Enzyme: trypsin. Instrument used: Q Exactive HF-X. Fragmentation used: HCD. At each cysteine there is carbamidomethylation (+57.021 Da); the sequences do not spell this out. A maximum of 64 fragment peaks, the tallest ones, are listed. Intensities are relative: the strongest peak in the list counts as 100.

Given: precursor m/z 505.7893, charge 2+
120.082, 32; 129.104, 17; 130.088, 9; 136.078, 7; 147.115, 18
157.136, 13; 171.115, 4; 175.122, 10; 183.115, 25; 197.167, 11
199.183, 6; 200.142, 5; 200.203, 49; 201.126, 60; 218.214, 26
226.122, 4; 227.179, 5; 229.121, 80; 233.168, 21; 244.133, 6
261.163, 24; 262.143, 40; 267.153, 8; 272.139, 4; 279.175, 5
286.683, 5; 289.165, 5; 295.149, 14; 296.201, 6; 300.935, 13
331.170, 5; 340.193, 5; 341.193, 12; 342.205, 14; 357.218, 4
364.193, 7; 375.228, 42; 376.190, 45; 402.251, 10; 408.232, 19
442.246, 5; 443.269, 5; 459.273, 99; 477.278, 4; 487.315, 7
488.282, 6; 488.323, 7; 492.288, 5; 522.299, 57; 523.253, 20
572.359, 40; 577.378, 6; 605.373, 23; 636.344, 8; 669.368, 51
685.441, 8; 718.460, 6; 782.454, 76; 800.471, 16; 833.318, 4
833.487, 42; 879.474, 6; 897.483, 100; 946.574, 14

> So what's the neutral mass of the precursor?
1009.564 Da = 2 × (m/z − 1.00728).

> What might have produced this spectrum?
IDLFFLDK
Confidence: 99%
Other possibilities: none

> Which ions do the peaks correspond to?
y7: 897.483
b2: 229.121
y6: 782.454
a2: 201.126
y4: 522.299
y5: 669.368
internal DLF: 376.190
y3: 375.228
y2: 262.143
imm(F): 120.082
internal LF: 261.163
internal LF-CO: 233.168
internal LFF: 408.232
y1: 147.115
y1-H2O: 129.104
internal FF: 295.149
b3: 342.205
y1-NH3: 130.088
internal FF-CO: 267.153
b5: 636.344
y7-H2O: 879.474
y2-H2O: 244.133
y3-H2O: 357.218

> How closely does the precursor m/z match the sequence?
The m/z calculates to 505.7815, so the error is +15.4 ppm.

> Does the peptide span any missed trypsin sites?
Missed sites: 0.

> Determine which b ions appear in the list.
b2, b3 and b5.